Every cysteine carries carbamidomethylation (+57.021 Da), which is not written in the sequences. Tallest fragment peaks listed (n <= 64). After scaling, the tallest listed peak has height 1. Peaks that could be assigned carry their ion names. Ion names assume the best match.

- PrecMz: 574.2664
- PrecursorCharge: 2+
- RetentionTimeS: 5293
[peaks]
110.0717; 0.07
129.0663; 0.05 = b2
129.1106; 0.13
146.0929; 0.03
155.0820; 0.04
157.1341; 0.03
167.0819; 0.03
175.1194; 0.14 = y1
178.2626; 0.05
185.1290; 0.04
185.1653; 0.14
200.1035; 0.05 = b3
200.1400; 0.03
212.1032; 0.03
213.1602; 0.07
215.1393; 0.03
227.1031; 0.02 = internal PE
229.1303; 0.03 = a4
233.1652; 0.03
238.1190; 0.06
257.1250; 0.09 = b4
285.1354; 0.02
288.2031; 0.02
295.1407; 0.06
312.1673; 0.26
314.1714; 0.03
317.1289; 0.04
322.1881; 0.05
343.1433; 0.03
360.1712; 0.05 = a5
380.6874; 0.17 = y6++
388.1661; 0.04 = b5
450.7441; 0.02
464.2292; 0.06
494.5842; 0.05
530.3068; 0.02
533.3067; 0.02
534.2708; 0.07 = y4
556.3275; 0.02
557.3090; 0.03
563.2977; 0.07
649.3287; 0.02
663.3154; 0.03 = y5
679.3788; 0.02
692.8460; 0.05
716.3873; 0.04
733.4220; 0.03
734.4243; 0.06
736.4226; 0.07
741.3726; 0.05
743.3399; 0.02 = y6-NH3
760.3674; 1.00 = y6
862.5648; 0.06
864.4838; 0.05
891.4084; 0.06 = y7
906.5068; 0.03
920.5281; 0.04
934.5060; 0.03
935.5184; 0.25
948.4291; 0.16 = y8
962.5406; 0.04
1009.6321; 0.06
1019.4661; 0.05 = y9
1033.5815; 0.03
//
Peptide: GAAGMPEMLDR [99%]
Intensity explained: 45%
Cleavages seen: 7 of 10
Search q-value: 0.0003
From protein: Glutamate synthase [NADPH] large chain (gltB, Q2K4B4)
Protein positions: 631-641
Protein's organism: Rhizobium etli

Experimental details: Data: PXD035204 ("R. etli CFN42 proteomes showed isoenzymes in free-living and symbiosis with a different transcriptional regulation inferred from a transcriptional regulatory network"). Organism(s): Rhizobium etli CFN 42. Recorded for this sample: strain: CFN42; material: free-living cells; setting: free-living culture; time: 6 h growth; medium: minimal medium with ammonium chloride and succinate. Digested with trypsin. Instrument: LTQ; fragmentation: HCD.